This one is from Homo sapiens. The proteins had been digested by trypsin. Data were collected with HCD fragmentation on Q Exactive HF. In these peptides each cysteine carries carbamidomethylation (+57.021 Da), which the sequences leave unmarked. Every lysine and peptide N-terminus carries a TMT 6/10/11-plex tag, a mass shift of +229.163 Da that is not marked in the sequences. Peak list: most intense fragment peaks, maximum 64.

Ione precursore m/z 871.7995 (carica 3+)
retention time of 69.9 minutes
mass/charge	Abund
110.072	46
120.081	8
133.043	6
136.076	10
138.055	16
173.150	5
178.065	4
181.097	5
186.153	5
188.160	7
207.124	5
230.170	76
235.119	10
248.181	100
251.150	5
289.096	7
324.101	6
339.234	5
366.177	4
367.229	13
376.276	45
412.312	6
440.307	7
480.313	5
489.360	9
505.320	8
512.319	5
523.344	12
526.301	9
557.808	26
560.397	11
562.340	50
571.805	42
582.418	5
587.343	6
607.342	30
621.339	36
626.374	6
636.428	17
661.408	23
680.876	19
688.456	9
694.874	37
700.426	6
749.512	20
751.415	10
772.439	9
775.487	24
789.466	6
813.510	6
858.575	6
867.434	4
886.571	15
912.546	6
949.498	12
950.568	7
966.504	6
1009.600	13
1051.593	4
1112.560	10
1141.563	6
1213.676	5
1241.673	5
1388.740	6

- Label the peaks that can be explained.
  y1 +K = 376.276, y2 +L = 489.360, y3 +A = 560.397, y4 +Q = 688.456, y5 +S = 775.487, y6 +H = 912.546, y7 +P = 1009.600, b2 +PL = 440.307, b3 +M[Oxidation] = 587.343, b4 +I = 700.426, b5 +I = 813.510, b6 +H = 950.568, b3-CH4SO = 523.344, b4-CH4SO = 636.428, b5-CH4SO = 749.512, b6-CH4SO = 886.571, a2 = 412.312, int(HLD) = 366.177, immonium H = 110.072, immonium C(cam) = 133.043, intact tag = 230.170

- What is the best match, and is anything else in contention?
  PLM[Oxidation]IIHHLDECPHSQALK
Est. probability: 90%

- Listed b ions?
  b2, b3, b4, b5 and b6.